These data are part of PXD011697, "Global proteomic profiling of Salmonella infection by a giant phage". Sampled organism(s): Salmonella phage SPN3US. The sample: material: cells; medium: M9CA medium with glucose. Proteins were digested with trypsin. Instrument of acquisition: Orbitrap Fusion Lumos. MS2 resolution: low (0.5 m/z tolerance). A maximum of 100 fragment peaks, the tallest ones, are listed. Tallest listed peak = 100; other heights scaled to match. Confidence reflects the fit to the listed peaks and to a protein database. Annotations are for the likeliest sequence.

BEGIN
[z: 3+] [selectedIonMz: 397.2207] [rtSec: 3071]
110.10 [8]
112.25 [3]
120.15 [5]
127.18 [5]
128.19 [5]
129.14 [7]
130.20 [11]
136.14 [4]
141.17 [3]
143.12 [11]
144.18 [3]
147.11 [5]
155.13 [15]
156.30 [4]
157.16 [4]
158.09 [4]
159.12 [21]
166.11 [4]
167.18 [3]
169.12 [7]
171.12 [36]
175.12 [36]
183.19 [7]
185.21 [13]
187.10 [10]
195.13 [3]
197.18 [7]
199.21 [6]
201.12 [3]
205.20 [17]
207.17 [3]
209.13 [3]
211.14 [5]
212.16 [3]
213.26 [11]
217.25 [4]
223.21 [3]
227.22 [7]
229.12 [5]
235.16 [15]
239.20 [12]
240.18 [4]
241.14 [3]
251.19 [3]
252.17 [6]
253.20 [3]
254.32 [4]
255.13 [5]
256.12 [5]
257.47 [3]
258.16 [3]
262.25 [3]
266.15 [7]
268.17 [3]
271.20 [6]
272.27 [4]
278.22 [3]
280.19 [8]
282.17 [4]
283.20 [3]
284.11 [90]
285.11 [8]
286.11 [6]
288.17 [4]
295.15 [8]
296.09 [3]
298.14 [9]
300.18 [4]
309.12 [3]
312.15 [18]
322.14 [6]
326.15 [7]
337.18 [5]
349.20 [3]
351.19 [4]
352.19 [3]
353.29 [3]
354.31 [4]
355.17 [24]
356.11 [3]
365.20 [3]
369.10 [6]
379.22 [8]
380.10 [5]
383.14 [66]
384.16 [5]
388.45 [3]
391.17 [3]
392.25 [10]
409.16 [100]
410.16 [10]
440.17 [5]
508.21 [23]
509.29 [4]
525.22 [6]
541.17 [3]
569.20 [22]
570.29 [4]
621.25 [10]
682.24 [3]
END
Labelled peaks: immonium H 110.10, b2 155.13, immonium W 159.12, y1 175.12, y3^2 205.20, a3 256.12, b3 284.11, y2 312.15, a4 355.17, b4 383.14, b4+i 384.16, y3-NH3 392.25, y3 409.16, y3+i 410.16, y4 508.21, y4+i 509.29, b5 569.20, b5+i 570.29, y5 621.25, b6 682.24
Candidate peptides:
- [Delta:H(2)C(2)]-AGEVWIVPHR - 0.90
Monoisotopic mass: 1188.6404 Da | Matched intensity: 52% | Bonds covered: 8 of 9 | From protein: Uncharacterized protein (SPN3US_0246, G5DEY9) | Protein positions: 113-122 | Neutral mass: 1188.640 Da | Order taken from the database: A1-G2